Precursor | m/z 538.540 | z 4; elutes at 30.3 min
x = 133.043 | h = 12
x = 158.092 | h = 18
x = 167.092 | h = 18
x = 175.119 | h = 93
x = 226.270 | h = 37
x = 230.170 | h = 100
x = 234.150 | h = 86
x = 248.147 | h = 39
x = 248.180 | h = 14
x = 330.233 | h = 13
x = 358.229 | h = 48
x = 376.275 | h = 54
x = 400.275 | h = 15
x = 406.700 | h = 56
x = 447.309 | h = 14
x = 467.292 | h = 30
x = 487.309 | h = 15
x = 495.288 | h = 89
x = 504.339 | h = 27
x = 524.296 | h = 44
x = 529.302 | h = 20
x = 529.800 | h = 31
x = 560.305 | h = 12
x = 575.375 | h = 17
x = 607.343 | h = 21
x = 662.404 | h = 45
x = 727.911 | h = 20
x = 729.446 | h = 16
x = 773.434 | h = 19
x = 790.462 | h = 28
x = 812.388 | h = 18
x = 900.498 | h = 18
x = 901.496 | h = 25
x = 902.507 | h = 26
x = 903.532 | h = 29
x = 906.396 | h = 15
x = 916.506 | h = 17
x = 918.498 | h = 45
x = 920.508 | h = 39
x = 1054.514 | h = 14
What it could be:
1) (tmt)-QHMADLEGHLQSAQK(tmt) - 99%
Theoretical neutral mass: 2150.1308 Da
Intensity explained: 47%
Cleavages seen: 9 of 14
Protein's organism: Homo sapiens
Ion assignments: 230.17 -> cleaved tag; 248.15 -> b(2)++; 330.23 -> a(1)+; 358.23 -> b(1)+; 376.28 -> y(1)+; 406.70 -> b(5)++; 467.29 -> a(2)+; 487.31 -> y(2)-NH3+; 495.29 -> b(2)+; 504.34 -> y(2)+; 575.38 -> y(3)+; 662.40 -> y(4)+; 773.43 -> y(5)-NH3+; 790.46 -> y(5)+; 812.39 -> b(5)+; 1054.51 -> b(7)+

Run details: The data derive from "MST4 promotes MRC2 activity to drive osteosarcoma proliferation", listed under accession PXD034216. Derived from Homo sapiens. Recorded for this sample: strain: SaOS-2; material: osteosarcoma cells; tmt mix: MST4 overexpression and empty vector control, three replicates each. The peptides result from digestion with trypsin. Run on Orbitrap Fusion, fragmented with HCD.